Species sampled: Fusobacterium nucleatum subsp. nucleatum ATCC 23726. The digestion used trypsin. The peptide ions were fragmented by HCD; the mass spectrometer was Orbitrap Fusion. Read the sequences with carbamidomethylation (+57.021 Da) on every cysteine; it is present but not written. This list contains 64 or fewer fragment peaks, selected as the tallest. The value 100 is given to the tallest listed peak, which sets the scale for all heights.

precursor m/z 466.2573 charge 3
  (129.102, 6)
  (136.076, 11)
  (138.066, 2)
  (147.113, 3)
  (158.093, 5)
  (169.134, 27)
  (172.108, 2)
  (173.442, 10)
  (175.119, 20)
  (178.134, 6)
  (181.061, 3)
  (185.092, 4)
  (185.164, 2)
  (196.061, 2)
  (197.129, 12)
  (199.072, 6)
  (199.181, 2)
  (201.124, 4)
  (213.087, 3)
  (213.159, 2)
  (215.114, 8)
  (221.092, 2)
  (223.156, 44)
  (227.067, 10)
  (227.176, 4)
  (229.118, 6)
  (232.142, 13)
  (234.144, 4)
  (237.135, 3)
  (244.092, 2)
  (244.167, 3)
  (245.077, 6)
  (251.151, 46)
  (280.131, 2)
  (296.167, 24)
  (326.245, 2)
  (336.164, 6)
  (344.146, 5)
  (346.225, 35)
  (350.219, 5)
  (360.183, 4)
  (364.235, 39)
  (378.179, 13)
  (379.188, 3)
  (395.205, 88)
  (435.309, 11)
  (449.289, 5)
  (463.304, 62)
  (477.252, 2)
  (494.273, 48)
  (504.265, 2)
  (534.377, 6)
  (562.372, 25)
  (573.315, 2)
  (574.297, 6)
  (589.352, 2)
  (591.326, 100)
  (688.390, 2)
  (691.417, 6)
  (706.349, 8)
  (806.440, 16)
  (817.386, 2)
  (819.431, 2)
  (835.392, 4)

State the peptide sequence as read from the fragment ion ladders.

Precursor: m/z 466.2573; charge: 3+; neutral mass: 1395.750 Da.

Stepping through the y ions from the C-terminus, beginning from water plus a proton (19.018):
y1 175.119: +156.101 = R
y2 232.142: +57.023 = G
y3 395.205: +163.063 = Y
y4 494.273: +99.068 = V
y5 591.326: +97.053 = P
y6 706.349: +115.023 = D
y7 835.392: +129.043 = E
The whole peptide (MH+) lies 561.37 above the last y ion, matching residues left unassigned

From the N-terminus, the b series, with one proton (1.007) as its origin:
b2 251.151: +250.144 = tentatively H + L/I, order unknown
b3 364.235: +113.084 = L/I
b4 463.304: +99.069 = V
b5 562.372: +99.068 = V
b6 691.417: +129.045 = E
b7 806.440: +115.023 = D

Sequence with mass gaps: {250.144}LVVEDPVYGR. Leu and Ile weigh the same, so both are written L.

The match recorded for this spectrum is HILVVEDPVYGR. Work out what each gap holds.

HI accounts for the 250.144 gap (calc. 250.143).
Peptide mass: 1395.751 Da (calculated).

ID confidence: secure, 99%
Assignments:
ion	m/z
y5	591.326
y3	395.205
b4	463.304
y4	494.273
b2	251.151
a2	223.156
b3	364.235
b3-H2O	346.225
internal-PV-CO	169.134
b5	562.372
y5++	296.167
y1	175.119
b7	806.440
y3-NH3	378.179
y2	232.142
internal-PV	197.129
imm Y	136.076
a4	435.309
internal-ED-H2O	227.067
y2-NH3	215.114
y6	706.349
y5-NH3	574.297
internal-ED	245.077
b6	691.417
internal-VE	229.118
a5	534.377
y1-NH3	158.093
internal-VED	344.146
internal-DP-CO	185.092
internal-IL	227.176
y7	835.392
internal-VE-CO	201.124
internal-DP	213.087
y7-H2O	817.386
internal-ILV	326.245
internal-LV-CO	185.164
internal-IL-CO	199.181
internal-YG	221.092
internal-LV	213.159